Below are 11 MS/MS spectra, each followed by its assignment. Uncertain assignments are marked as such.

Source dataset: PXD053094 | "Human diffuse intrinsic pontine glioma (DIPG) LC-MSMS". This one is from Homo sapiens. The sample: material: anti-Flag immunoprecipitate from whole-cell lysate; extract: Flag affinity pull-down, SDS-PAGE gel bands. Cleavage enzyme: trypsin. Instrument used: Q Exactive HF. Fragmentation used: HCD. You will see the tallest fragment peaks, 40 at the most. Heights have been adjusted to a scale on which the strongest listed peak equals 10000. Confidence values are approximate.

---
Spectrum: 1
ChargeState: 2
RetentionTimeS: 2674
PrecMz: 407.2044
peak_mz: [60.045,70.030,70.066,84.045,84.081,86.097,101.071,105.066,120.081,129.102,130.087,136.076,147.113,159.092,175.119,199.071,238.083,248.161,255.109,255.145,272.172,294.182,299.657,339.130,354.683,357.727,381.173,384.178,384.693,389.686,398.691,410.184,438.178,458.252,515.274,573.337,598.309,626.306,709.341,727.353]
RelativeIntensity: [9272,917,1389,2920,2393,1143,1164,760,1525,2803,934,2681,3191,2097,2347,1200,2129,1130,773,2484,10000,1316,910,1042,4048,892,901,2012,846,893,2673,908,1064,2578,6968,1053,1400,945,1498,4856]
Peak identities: {"y2": 272.17, "a1": 60.05, "y4": 515.27, "y6-H2O²⁺": 354.68, "Q-NH3 immonium": 84.05, "p-NH3²⁺": 398.69, "y3": 458.25, "y2-NH3": 255.15, "y1": 175.12, "W immonium": 159.09, "y6-NH3": 709.34, "y5": 598.31, "P immonium": 70.07, "b2-NH3": 199.07, "Q immonium": 101.07, "b4-NH3": 339.13, "y5²⁺": 299.66}
Matches:
1. SQT[Dehydrated]GWPR 90%
Protein: Cleavage and polyadenylation specificity factor subunit 5 (NUDT21, O43809); Position in protein: 9-15

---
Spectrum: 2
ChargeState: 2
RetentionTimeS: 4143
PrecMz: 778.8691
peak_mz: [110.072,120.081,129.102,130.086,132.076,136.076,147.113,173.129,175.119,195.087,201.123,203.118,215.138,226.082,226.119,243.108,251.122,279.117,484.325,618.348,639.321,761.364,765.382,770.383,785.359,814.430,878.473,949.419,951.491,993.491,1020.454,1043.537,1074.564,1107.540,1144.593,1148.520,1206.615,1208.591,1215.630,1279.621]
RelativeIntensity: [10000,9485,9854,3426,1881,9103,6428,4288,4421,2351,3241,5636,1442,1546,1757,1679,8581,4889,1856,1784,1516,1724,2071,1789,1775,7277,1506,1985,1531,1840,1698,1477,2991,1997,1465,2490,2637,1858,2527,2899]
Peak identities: {"H immonium": 110.07, "y1-H2O": 129.10, "F immonium": 120.08, "Y immonium": 136.08, "y1": 147.11, "y1-NH3": 130.09, "b10": 1148.52, "b2": 195.09, "b7": 785.36}
Matches:
1. HGDQFSLYAQ[Deamidated]YVK 20%
2. HGDQ[Deamidated]FSLYAQYVK 20%
The site of the modification is ambiguous.

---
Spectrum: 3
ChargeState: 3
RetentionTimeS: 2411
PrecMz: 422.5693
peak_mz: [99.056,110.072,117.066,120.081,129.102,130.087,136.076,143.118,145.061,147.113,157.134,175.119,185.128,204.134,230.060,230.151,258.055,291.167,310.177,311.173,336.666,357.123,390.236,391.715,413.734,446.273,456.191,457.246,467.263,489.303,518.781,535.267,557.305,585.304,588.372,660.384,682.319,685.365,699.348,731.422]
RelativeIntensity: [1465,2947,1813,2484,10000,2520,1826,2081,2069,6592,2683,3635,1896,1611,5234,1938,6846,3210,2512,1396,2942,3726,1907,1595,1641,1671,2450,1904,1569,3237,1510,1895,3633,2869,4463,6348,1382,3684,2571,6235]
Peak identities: none made
Matches: not identified

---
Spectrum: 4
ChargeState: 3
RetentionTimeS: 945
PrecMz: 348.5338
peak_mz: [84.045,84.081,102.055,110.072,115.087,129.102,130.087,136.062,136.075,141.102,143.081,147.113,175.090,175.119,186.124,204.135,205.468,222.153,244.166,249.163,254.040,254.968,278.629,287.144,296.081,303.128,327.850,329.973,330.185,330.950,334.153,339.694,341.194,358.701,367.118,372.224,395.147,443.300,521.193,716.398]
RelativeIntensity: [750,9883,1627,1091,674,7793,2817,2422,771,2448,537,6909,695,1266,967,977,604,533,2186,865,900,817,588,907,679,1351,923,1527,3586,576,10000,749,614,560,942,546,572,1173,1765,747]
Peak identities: {"K-NH3 immonium": 84.08, "y1-H2O": 129.10, "y1": 147.11, "y1-NH3": 130.09, "y2": 244.17, "E immonium": 102.06, "y4": 443.30, "b1": 186.12, "E-H2O immonium": 84.05, "y7": 716.40, "y7²⁺": 358.70, "y4²⁺": 222.15}
Matches:
1. [Carbamidomethyl]-KAASGEAKPK 85%

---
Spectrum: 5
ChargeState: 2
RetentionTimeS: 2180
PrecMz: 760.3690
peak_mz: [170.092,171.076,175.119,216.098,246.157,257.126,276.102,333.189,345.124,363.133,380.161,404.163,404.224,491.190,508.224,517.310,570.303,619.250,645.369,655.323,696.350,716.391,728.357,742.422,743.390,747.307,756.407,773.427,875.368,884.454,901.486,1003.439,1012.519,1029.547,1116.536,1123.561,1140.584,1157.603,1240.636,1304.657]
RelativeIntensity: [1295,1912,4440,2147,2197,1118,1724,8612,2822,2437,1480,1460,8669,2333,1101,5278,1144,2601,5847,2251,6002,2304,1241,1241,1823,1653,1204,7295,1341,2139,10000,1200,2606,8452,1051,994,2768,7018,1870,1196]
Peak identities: {"y8": 901.49, "y4": 404.22, "y3": 333.19, "y9": 1029.55, "y7": 773.43, "y10": 1157.60, "y6": 645.37, "y5": 517.31, "y1": 175.12, "b3-H2O": 345.12, "y10-NH3": 1140.58, "y9-NH3": 1012.52, "b5": 619.25, "b3": 363.13, "b4": 491.19, "y2": 246.16, "b2": 216.10, "y8-NH3": 884.45, "y11-CH4SO": 1240.64, "M[Oxidation]Q internal": 276.10, "b6": 747.31, "M[Oxidation]QQ internal": 404.16, "b7": 875.37, "y7-NH3": 756.41, "y10-H2O²⁺": 570.30, "QQ internal": 257.13}
Matches:
1. [Carbamidomethyl]-ASM[Oxidation]QQQQQLASAR 75%

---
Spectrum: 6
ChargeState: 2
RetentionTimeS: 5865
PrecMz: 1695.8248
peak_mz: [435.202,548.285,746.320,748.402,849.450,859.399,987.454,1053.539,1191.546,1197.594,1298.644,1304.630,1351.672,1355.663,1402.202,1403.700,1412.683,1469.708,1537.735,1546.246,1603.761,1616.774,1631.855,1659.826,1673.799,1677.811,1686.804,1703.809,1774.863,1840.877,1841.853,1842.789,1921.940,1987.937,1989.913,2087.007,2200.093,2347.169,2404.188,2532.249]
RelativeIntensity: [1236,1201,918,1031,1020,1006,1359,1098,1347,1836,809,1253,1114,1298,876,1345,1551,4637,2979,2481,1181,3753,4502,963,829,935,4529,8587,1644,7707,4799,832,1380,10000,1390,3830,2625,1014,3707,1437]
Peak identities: {"y17": 1703.81, "y15": 1469.71, "y16": 1616.77, "y11": 1197.59, "y14": 1412.68, "y13": 1355.66, "y3": 435.20, "y4": 548.29, "y30²⁺": 1603.76, "y9": 1053.54, "y6": 748.40, "y7": 849.45, "y12": 1298.64}
Matches:
1. LAEQC[Propionamide]GGLQ[Ammonia-loss]GFLIFRSFGGGTGSGFTSLLMER 20%
2. LAEQ[Ammonia-loss]C[Propionamide]GGLQGFLIFRSFGGGTGSGFTSLLMER 15%
The site of the modification is ambiguous.

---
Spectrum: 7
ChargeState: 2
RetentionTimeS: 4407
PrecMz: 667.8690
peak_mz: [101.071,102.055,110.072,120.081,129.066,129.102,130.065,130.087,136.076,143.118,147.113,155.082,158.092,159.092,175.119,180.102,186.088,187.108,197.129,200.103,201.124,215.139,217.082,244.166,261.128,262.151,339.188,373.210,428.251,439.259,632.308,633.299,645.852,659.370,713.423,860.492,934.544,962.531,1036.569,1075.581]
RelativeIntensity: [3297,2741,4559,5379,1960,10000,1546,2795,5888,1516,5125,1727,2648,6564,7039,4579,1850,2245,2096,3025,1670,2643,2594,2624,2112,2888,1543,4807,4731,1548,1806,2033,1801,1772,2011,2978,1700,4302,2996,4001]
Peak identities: none made
Matches: no peptide assigned

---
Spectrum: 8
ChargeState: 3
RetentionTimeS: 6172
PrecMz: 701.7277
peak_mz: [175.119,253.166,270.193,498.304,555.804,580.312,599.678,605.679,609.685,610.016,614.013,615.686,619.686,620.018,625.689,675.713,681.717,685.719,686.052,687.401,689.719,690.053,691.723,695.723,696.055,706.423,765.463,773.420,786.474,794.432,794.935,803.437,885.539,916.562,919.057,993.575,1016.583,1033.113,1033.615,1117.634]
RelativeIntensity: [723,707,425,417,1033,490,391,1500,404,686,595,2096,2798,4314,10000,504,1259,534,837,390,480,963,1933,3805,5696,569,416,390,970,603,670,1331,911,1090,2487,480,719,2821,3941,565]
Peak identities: none made
Matches: no peptide assigned

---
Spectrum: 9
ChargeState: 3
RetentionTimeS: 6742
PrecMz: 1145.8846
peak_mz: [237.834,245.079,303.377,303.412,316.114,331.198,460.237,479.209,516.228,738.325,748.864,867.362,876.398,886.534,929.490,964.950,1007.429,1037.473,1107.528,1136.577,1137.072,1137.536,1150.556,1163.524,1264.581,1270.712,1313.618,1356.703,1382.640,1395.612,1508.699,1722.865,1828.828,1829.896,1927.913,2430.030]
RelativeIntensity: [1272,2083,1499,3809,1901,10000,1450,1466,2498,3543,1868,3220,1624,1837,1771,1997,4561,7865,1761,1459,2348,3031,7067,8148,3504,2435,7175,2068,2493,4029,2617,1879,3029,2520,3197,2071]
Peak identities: {"y3": 331.20, "y11": 1163.52, "b9": 1037.47, "b11": 1313.62, "b10": 1150.56, "y9": 1007.43, "y13": 1395.61, "b6": 738.33, "y12": 1264.58, "b7": 867.36, "b17": 1927.91, "b16": 1828.83, "y14": 1508.70, "b12-H2O": 1382.64, "DE internal": 245.08, "DEA internal": 316.11, "b13-NH3²⁺": 748.86, "y8": 876.40, "y4": 460.24}
Matches:
1. QEN[Ammonia-loss]HFVEGLLYSLDEAVIMTGVMTDEAEPSK 25%
2. Q[Ammonia-loss]ENHFVEGLLYSLDEAVIMTGVMTDEAEPSK 15%
The site of the modification is ambiguous.

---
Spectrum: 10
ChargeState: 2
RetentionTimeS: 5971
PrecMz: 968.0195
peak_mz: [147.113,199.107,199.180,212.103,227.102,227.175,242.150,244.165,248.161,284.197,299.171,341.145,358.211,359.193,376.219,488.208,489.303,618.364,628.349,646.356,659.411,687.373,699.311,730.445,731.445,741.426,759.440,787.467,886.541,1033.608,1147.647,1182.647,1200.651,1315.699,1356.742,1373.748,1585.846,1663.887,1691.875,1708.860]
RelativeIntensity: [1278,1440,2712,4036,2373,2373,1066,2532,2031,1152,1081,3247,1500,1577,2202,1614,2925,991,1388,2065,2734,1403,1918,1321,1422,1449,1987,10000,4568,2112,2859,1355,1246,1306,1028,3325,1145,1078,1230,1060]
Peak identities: {"a2": 199.18, "y2": 244.17, "b2": 227.18, "y1": 147.11, "b14": 1691.88, "a14": 1663.89, "y14": 1708.86}
Matches:
1. LLVHQRSC[Propionamide]KTHPYGPK 25%
2. LLYDTFSAFGVILQTPK plus a sodium ion in place of a proton (+21.982 Da), site not determined 5%
The fragments do not clearly separate these candidates.

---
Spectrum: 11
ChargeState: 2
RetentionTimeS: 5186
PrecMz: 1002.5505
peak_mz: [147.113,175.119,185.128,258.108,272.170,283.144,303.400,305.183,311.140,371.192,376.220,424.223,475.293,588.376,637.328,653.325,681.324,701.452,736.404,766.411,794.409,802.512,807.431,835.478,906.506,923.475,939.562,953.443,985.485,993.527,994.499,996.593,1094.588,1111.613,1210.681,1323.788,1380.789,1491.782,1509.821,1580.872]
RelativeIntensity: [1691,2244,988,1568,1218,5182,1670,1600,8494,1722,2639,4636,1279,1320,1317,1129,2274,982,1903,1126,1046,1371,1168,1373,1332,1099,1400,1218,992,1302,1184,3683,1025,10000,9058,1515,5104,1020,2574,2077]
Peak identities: {"y11": 1111.61, "y12": 1210.68, "b2": 311.14, "a2": 283.14, "y14": 1380.79, "b3": 424.22, "y10": 996.59, "y4": 376.22, "y15": 1509.82, "b6": 681.32, "y16": 1580.87, "LAEG internal": 371.19, "y1": 147.11, "y3": 305.18, "AEG internal": 258.11, "y9": 939.56, "y8": 802.51, "y6": 588.38, "p-H2O²⁺": 993.53, "y5": 475.29, "a7": 766.41, "b7": 794.41, "y11-NH3": 1094.59, "LA internal": 185.13, "y7": 701.45}
Matches:
1. YFLAEGIVN[Deamidated]GHTLLVASAK 99%
Protein: Elongator complex protein 4 (ELP4, Q96EB1); Position in protein: 101-119